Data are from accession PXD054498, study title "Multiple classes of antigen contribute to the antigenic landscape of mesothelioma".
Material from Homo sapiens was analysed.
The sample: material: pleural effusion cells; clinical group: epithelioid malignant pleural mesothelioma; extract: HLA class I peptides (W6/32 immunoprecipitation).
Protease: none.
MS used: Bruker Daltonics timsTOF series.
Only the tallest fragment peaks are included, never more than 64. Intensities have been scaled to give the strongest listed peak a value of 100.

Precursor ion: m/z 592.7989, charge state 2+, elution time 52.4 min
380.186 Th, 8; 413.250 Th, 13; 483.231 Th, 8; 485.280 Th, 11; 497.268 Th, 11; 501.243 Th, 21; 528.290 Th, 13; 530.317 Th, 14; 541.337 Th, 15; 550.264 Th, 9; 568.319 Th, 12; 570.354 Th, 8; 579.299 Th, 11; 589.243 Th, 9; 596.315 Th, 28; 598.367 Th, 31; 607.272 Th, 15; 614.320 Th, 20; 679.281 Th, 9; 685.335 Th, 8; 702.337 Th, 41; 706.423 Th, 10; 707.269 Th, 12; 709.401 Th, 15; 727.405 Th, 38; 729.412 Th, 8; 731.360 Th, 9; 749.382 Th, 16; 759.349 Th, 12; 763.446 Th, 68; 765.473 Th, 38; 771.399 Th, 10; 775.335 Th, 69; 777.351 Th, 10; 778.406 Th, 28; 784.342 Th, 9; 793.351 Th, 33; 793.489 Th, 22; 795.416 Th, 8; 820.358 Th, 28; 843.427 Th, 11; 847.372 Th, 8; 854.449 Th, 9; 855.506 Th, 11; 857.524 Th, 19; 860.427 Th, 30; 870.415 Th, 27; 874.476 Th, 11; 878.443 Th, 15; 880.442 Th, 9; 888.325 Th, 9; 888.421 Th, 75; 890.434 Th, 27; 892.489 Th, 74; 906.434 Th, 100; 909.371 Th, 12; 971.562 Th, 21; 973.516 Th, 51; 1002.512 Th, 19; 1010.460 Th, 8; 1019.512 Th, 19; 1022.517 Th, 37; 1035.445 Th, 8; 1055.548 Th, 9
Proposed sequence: EYEGKWLLF [99%]
Mods: none
Chemical formula: C59H81N11O15
Precursor error: -6.8 ppm
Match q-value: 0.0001
From protein: Ubiquitin carboxyl-terminal hydrolase 1 (USP1, O94782)
Protein's organism: Homo sapiens
Observed mass: 1183.583 Da
Order taken from the database: none
Assignments: y5+ at 706.42 | y6+ at 763.45 | y7+ at 892.49 | y8+ at 1055.55 | y8++ at 528.29 | b5+ at 607.27 | b6+ at 793.35 | b7+ at 906.43 | b8+ at 1019.51 | y7-H2O+ at 874.48 | b6-H2O+ at 775.34 | b7-H2O+ at 888.42 | a7+ at 878.44 | WLL internal at 413.25 | GKWL internal at 485.28 | EGKW internal at 501.24